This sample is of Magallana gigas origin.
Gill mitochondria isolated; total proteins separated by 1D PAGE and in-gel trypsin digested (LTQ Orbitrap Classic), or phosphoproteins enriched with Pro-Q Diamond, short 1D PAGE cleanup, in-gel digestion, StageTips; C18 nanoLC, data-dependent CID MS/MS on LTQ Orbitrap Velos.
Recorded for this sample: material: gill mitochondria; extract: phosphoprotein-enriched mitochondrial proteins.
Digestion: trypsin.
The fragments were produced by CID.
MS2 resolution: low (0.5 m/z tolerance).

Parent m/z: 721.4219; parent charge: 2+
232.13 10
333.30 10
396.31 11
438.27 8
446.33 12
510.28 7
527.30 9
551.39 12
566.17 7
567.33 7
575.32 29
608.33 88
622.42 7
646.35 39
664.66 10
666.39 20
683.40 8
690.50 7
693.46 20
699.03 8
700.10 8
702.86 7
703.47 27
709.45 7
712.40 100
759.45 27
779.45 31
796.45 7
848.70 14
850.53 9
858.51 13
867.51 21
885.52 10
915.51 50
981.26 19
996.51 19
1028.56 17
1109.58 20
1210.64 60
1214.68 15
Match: (+57.02)-GISVLGVLAELTGR, probability 75%
Neutral mass: 1440.829 Da
Fragment ions:
232.13 10 y2
333.30 10 y3
396.31 11 b4-H2O
438.27 8 n/a
446.33 12 y4
510.28 7 b5-NH3
527.30 9 b5
551.39 12 n/a
566.17 7 b6-H2O
567.33 7 n/a
575.32 29 y5
608.33 88 y12²⁺
622.42 7 n/a
646.35 39 y6
664.66 10 y13²⁺
666.39 20 n/a
683.40 8 b7
690.50 7 n/a
693.46 20 n/a
699.03 8 n/a
700.10 8 n/a
702.86 7 n/a
703.47 27 n/a
709.45 7 n/a
712.40 100 p-H2O²⁺
759.45 27 y7
779.45 31 n/a
796.45 7 b8
848.70 14 n/a
850.53 9 n/a
858.51 13 y8
867.51 21 b9
885.52 10 n/a
915.51 50 y9
981.26 19 n/a
996.51 19 b10
1028.56 17 y10
1109.58 20 b11
1210.64 60 b12
1214.68 15 y12